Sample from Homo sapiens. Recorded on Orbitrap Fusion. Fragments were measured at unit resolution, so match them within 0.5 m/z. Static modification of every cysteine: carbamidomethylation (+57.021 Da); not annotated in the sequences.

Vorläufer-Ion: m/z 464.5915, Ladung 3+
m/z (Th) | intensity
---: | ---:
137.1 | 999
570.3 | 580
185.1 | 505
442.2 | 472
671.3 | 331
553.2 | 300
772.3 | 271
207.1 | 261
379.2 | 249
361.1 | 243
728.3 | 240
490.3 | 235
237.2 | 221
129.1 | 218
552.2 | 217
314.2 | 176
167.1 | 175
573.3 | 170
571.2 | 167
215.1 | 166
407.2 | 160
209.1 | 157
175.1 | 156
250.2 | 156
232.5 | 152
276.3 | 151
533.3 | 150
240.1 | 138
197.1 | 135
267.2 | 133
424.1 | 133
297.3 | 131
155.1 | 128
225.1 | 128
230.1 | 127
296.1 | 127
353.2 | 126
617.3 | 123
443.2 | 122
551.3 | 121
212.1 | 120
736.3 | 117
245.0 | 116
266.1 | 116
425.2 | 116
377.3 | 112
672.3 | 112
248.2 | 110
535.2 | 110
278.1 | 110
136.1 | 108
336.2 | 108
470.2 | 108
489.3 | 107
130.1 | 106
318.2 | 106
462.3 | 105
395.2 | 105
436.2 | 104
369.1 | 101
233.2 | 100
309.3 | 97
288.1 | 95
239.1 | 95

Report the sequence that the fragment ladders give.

From precursor m/z 464.5915 and charge 3+, the neutral mass comes to 1390.753 Da.

y-ion ladder, read starting at the C-terminus, from H2O plus a proton (19.018):
y(n) 185.1: +166.1 = a gap of unknown composition
y(n) 314.2: +129.1 = E
y(n) 442.2: +128.0 = K/Q
y(n) 570.3: +128.1 = K/Q
y(n) 671.3: +101.0 = T
y(n) 772.3: +101.0 = T
Gap from the last y ion to MH+: 619.5 = a gap of unknown composition

Reading from the N-terminal end, the b series starts at a proton (1.007):
b(n) 250.2: +249.2 = a gap of unknown composition
b(n) 379.2: +129.0 = E

Given the precursor mass, the b ion at 379.2 and the y ion at 772.3 break bonds that are 241.3 apart: maybe K/Q + L/I; order not shown

What the steps support is [249.2]E[241.3]TT(K/Q)(K/Q)E[166.1]; they leave the rest open.

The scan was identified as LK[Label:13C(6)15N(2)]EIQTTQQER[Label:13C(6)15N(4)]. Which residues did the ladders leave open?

LK[Label:13C(6)15N(2)] weighs 249.193, for the gap of 249.2.
IQ weighs 241.143, for the gap of 241.3.
R[Label:13C(6)15N(4)] weighs 166.109, for the gap of 166.1.
Whole peptide: calculated 1390.754 Da, measured 1390.753.

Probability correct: 99%
Peak annotations: 185.1 -> y1, 314.2 -> y2, 442.2 -> y3, 570.3 -> y4, 671.3 -> y5, 336.2 -> y5²⁺, 772.3 -> y6, 250.2 -> b2, 379.2 -> b3, 167.1 -> y1-H2O, 296.1 -> y2-H2O, 424.1 -> y3-H2O, 552.2 -> y4-H2O, 553.2 -> y4-NH3, 361.1 -> b6²⁺ or b3-H2O, 443.2 -> y3+i, 571.2 -> y4+i, 672.3 -> y5+i